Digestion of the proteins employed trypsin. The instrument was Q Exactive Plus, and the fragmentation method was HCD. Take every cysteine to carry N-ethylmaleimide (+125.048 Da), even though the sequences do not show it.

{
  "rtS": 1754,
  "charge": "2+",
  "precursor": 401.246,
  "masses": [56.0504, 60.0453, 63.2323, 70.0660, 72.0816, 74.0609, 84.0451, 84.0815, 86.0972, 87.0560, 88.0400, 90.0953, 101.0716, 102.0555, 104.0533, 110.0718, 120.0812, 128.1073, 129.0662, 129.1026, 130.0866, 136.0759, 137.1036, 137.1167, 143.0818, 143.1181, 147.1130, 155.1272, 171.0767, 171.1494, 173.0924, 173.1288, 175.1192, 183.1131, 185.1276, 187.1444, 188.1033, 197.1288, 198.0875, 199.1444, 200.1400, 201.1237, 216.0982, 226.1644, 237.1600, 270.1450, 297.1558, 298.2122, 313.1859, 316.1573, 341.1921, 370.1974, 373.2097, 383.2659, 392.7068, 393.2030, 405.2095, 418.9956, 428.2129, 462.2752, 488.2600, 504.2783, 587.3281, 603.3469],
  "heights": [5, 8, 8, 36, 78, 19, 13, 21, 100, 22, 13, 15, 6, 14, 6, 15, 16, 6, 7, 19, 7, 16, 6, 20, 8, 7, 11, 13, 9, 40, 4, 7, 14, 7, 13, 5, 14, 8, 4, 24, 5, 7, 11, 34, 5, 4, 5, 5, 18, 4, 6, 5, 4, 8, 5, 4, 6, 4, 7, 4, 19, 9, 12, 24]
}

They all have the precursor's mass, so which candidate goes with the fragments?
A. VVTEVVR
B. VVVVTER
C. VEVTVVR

Best fit: B
b and y ion matches: 3 for A, 6 for B and 1 for C.

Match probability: 0.85
Fragment annotation: 72.0816 is imm V, 171.1494 is a2, 199.1444 is b2, 603.3469 is y5, 74.0609 is imm T, 102.0555 is imm E, 175.1192 is y1, 84.0451 is imm E-H2O, 504.2783 is y4, 405.2095 is y3, 298.2122 is b3